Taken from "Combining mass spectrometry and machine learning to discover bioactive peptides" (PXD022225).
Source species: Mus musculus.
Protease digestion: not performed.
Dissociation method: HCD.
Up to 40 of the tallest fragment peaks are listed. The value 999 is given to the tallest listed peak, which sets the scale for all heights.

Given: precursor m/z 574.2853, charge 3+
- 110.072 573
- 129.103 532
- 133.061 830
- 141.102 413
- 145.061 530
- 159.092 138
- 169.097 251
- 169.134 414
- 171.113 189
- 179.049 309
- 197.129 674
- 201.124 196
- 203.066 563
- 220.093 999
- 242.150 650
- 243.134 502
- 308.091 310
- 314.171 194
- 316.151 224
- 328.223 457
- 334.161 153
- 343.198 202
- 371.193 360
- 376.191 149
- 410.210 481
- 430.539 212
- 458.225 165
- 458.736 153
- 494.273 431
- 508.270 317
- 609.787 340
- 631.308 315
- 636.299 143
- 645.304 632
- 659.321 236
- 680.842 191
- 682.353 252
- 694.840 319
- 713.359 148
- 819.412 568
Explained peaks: 133.061 is y_1, 220.093 is y_2, 713.359 is y_7, 169.097 is b_2, 645.304 is b_12++, 694.840 is b_13++, 203.066 is y_2-NH3, 316.151 is y_3-NH3, 636.299 is b_12-H2O++, 141.102 is a_2, 110.072 is imm. H, 159.092 is imm. W
Candidate: APGTKHETWSGHVISN [90%]
Molecular formula: C75H113N23O24
Bonds covered: 6 of 15
Protein: Calcium-regulated heat stable protein 1 (Carhsp1, Q9CR86)
Species: Mus musculus
Neutral mass: 1719.834 Da
Order taken from the database: A1-P2, G3-W9, S10-H12